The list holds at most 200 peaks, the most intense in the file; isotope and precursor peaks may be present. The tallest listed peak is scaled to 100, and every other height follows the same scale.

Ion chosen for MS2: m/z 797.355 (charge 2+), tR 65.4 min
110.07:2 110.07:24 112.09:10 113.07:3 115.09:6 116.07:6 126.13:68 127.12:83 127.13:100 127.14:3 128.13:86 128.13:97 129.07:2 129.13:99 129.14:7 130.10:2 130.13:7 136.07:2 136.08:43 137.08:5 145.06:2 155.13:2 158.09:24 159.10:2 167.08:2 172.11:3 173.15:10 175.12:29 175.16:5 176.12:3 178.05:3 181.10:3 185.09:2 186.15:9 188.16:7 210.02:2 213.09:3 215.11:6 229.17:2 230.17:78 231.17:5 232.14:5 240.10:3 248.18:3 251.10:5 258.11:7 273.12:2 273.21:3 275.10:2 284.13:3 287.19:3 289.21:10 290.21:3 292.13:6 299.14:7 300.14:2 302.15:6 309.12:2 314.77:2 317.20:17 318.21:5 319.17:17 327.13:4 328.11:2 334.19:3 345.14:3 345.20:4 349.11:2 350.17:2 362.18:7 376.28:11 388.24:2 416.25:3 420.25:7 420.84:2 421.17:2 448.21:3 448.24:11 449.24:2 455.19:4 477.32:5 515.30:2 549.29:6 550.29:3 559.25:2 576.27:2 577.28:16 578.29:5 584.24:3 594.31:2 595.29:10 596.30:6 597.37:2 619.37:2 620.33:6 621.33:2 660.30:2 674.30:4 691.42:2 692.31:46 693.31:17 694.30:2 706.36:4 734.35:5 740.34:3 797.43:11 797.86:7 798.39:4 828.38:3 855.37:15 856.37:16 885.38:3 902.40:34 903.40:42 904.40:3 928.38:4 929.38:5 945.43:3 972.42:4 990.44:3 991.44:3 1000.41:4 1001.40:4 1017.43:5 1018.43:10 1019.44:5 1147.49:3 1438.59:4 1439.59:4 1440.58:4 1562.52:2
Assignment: [+229.1629]-SMEN[+0.9840]YYQESGR 99%
Molecular formula: C64[13C]4H101N16[15N]O25S
Bonds covered: 10 of 10
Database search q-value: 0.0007
From protein: ATP-dependent DNA helicase Q1 (RECQL, P46063)
Measured neutral mass: 1592.695 Da
Ion assignments:
ion	m/z
y_1	175.12
y_2	232.14
y_3	319.17
y_4	448.21
y_5	576.27
y_7	902.40
y_8	1017.43
b_1	317.20
b_2	448.24
b_3	577.28
b_4	692.31
b_5	855.37
b_6	1018.43
y_1-NH3	158.09
y_2-NH3	215.11
y_3-NH3	302.15
y_5-NH3	559.25
y_8-NH3	1000.41
b_4-H2O	674.30
a_1	289.21
a_2	420.25
a_3	549.29
a_6	990.44
int. SG	145.06
int. QE-H2O	240.10
int. QE	258.11
int. YQ	292.13
int. YY-CO	299.14
int. YY	327.13
int. QES	345.14
int. YQE	421.17
int. YYQ	455.19
int. YYQE	584.24
imm. R-NH3	112.09
imm. Y	136.08
cleaved tag	230.17
tag reporter	126.13
tag reporter	127.12
tag reporter	127.13
tag reporter	127.14
tag reporter	128.13
tag reporter	128.13
tag reporter	129.13
tag reporter	129.14
tag reporter	130.13
imm. Y iso1	137.08
y_1-NH3 iso1	159.10
y_1 iso1	176.12
cleaved tag iso1	231.17
a_1 iso1	290.21
int. YY-CO iso1	300.14
b_1 iso1	318.21
b_2 iso1	449.24
a_3 iso1	550.29
b_3 iso1	578.29
b_4 iso1	693.31
b_5 iso1	856.37
a_6 iso1	991.44
b_6 iso1	1019.44

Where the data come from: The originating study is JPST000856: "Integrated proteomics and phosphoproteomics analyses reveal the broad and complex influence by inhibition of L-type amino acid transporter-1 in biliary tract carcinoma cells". The sample derives from Homo sapiens. The sample: strain: KKU-055; material: biliary tract cancer cells; extract: whole proteome. Digestion enzyme: trypsin. Recorded on Q Exactive.